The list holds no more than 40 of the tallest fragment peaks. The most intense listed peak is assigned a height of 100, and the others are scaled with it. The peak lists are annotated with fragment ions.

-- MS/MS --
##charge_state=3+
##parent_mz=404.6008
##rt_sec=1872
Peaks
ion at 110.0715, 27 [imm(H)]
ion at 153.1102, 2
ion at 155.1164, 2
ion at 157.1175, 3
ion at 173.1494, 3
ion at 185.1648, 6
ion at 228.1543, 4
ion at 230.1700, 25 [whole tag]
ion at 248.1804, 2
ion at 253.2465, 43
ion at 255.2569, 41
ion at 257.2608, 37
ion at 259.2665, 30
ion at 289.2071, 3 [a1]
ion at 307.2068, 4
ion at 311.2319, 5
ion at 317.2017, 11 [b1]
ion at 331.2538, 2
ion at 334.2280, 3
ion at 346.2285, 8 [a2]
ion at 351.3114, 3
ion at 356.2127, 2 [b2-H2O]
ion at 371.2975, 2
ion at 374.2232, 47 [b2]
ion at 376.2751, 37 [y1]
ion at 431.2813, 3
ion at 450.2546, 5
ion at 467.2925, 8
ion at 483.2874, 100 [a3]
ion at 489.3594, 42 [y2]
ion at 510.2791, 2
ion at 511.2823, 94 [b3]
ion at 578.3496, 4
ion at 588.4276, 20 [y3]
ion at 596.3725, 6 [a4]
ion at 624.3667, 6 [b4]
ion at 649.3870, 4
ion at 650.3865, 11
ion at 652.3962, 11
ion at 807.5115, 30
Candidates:
* [TMT6plex]-SGHIVIK[TMT6plex] (99%)
Modifications: a TMT 6/10/11-plex tag on the N-terminus and a TMT 6/10/11-plex tag on K7; Chemical formula: C50[13C]8H100N12[15N]2O13; Calculated monoisotopic mass: 1210.7803 Da; Mass error: +0.2 ppm; Bonds covered: 6 of 6; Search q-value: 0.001; Protein: Eukaryotic translation initiation factor 5A (KIW84_041609, A0A9D4XAK2); Location: 30-36; Taxon: Pisum sativum; Precursor neutral mass: 1210.781 Da

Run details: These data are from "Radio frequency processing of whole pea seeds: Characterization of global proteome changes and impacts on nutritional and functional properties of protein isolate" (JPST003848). The sample derives from Lathyrus oleraceus subsp. oleraceus. The sample: material: seed protein isolate. The protein sample was treated with trypsin for digestion. Measured on Q Exactive.